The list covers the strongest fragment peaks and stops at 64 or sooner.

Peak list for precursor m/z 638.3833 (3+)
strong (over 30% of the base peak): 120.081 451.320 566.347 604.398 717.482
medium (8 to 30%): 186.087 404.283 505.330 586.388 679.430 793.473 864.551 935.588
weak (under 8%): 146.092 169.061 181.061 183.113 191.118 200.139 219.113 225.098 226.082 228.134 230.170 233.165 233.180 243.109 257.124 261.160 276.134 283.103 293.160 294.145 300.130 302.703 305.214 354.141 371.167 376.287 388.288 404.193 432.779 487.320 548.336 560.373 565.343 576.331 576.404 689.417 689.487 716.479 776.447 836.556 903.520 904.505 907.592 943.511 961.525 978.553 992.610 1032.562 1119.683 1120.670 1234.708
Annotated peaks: {"y1 +K[TMTpro]": 451.320, "y2 +D": 566.347, "y3 +I": 679.430, "y4 +N": 793.473, "y6 +GQ": 978.553, "b1 +[TMTpro]-V": 404.283, "b2 +T": 505.330, "b3 +V": 604.398, "b4 +L": 717.482, "b5 +F": 864.551, "b6 +A": 935.588, "b7 +G": 992.610, "b8 +Q": 1120.670, "b9 +N": 1234.708, "y2-H2O": 548.336, "y4-NH3": 776.447, "y5-H2O": 903.520, "y5-NH3": 904.505, "y6-NH3": 961.525, "y7-NH3": 1032.562, "b2-H2O": 487.320, "b3-H2O": 586.388, "a1": 376.287, "a3": 576.404, "a4": 689.487, "a5": 836.556, "a6": 907.592, "int GQ": 186.087, "int FA-CO": 191.118, "int NI-CO": 200.139, "int FA": 219.113, "int NI": 228.134, "int LF-CO": 233.165, "int QN": 243.109, "int AGQ": 257.124, "int LF": 261.160, "int FAG": 276.134, "int GQN": 300.130, "int AGQN": 371.167, "int FAGQ": 404.193, "immonium F": 120.081, "intact tag": 305.214}
Match: [TMTpro]-VTVLFAGQNIDK[TMTpro]
Reliability: 0.99
PTMs: a TMTpro tag on the N-terminus and a TMTpro tag on K12; Molecular formula: C75[13C]14H147N17[15N]4O24; Precursor error: +0.1 ppm; Matched intensity: 89%; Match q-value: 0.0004; Species: Python bivittatus; Stretches of unproven order: none

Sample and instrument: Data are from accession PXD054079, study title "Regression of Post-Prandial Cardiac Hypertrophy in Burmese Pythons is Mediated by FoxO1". The sample derives from Python bivittatus. Sample details: material: heart ventricle tissue; mixed: pooled feeding timepoints (TMT multiplex). The proteins had been digested by trypsin. Source instrument: Q Exactive HF-X. Where isotope peaks gave a fragment's charge, it was converted to its singly charged m/z.